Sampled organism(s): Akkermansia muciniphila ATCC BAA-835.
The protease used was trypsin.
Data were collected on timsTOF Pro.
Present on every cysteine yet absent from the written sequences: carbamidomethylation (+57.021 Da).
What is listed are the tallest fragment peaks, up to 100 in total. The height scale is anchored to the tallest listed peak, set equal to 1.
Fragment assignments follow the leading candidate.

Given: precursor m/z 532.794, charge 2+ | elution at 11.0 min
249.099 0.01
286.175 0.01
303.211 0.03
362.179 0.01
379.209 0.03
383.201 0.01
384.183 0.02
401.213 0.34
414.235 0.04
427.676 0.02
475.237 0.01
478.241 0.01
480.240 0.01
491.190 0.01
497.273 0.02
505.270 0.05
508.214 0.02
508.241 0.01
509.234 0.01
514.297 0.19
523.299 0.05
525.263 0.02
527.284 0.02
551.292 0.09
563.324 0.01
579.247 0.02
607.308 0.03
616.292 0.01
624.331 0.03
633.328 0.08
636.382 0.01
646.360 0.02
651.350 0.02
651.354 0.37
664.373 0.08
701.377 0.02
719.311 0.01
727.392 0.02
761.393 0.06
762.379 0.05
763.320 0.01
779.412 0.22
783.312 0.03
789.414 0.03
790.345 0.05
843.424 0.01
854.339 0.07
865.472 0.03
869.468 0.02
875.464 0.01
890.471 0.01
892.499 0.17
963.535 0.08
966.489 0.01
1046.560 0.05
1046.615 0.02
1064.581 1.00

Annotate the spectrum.
m/z 401.21: y3+
m/z 514.30: y4+
m/z 651.35: y5+
m/z 779.41: y6+
m/z 892.50: y7+
m/z 963.54: y8+
m/z 286.18: b3+
m/z 414.24: b4+
m/z 551.29: b5+
m/z 664.37: b6+
m/z 890.47: b8+
m/z 383.20: y3-H2O+
m/z 384.18: y3-NH3+
m/z 497.27: y4-NH3+
m/z 875.46: y7-NH3+
m/z 646.36: b6-H2O+
m/z 523.30: a5+
m/z 636.38: a6+
m/z 1064.58: parent+
m/z 379.21: internal-IQH

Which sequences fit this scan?
#1 TAIQHIPER, probability 0.99